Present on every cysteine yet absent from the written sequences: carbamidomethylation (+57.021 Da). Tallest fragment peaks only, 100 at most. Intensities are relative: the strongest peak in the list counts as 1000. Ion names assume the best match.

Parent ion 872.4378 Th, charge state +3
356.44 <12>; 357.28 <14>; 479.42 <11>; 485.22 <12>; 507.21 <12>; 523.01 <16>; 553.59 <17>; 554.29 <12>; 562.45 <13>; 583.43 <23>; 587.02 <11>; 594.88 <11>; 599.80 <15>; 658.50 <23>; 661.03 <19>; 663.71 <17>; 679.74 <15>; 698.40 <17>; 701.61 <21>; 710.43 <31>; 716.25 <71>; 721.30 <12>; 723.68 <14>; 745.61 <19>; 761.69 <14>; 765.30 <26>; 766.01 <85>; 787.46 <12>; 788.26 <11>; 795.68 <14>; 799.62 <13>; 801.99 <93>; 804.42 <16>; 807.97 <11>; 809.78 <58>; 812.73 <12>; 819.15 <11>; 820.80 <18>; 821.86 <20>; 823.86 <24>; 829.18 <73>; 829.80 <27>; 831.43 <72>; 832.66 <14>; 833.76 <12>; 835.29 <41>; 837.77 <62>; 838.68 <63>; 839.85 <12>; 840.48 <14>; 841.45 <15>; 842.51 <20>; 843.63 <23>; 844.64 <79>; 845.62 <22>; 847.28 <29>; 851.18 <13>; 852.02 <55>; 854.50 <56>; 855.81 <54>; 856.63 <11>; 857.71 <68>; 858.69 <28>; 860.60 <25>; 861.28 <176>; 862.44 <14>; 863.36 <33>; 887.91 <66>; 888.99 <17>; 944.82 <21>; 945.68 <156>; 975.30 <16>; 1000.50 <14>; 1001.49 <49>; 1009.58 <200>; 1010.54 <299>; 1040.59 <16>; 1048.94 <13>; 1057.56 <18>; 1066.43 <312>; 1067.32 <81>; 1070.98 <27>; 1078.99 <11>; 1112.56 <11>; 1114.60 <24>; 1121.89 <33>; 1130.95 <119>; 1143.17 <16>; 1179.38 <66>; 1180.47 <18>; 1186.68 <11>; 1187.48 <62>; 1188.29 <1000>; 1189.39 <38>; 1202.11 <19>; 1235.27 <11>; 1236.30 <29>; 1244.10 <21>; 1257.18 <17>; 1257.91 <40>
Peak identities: 658.50 (y(13)^2); 710.43 (b(6)-17); 844.64 (y(9)); 845.62 (y(9) isotope); 1009.58 (y(19)^2); 1066.43 (y(20)^2); 1130.95 (y(21)^2); 1187.48 (y(22)^2)
Candidates, best first:
#1 LQNEIEDLMVDVERSNAAAAALDK (0.90)
PTMs: none
Molecular formula: C109H183N31O41S
Matched intensity: 18%
Bonds covered: 6 of 23
Observed mass: 2614.292 Da

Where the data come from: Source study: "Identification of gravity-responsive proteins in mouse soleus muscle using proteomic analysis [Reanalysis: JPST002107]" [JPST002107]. The origin of the sample is Mus musculus. Sample details: strain: C57BL/6J; material: soleus muscle; treatment: hindlimb unloading. The peptides result from digestion with trypsin. The spectra were recorded on LTQ Orbitrap Elite. Expect fragment mass errors of up to 0.5 m/z.